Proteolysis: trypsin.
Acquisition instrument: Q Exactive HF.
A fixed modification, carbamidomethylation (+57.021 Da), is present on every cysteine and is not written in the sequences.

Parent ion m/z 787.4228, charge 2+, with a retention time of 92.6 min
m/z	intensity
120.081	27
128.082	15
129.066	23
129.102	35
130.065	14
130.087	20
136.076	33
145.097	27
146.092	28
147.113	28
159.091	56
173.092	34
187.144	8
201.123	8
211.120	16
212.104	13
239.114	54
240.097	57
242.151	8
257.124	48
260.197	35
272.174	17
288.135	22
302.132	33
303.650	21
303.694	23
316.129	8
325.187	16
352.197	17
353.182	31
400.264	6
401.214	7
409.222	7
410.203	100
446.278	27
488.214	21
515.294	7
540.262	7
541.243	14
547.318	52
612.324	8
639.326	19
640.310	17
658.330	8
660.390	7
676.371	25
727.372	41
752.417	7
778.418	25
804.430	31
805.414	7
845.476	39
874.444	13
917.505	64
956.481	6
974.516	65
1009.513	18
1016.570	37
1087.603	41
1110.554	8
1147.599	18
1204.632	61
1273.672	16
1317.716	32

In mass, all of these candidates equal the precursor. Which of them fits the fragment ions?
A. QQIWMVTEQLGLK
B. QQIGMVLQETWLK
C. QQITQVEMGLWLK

B, which is QQIGMVLQETWLK. Matched b and y fragment ions: 5 for A, 12 for B and 6 for C.

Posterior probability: 0.99
Interpreted peaks: 147.113 y1 | 260.197 y2 | 446.278 y3 | 547.318 y4 | 676.371 y5 | 804.430 y6 | 917.505 y7 | 1016.570 y8 | 1147.599 y9 | 1204.632 y10 | 1317.716 y11 | 257.124 b2 | 129.102 y1-H2O | 130.087 y1-NH3 | 239.114 b2-H2O | 240.097 b2-NH3 | 352.197 b3-H2O | 353.182 b3-NH3 | 409.222 b4-H2O | 410.203 b4-NH3 | 540.262 b5-H2O | 541.243 b5-NH3 | 639.326 b6-H2O | 640.310 b6-NH3 | 752.417 b7-H2O | 1009.513 b9-H2O | 1110.554 b10-H2O | 778.418 prec-H2O^2 | 242.151 internal QI | 288.135 internal TW | 401.214 internal TWL | 159.091 imm(W)
Probable co-eluting peptide: VRLQDDFYNAVNGQWEEAAVIPDDKPR, charge 4, m/z 787.14; its peaks: 400.264 y3 | 515.294 y4 | 727.372 b6 | 874.444 b7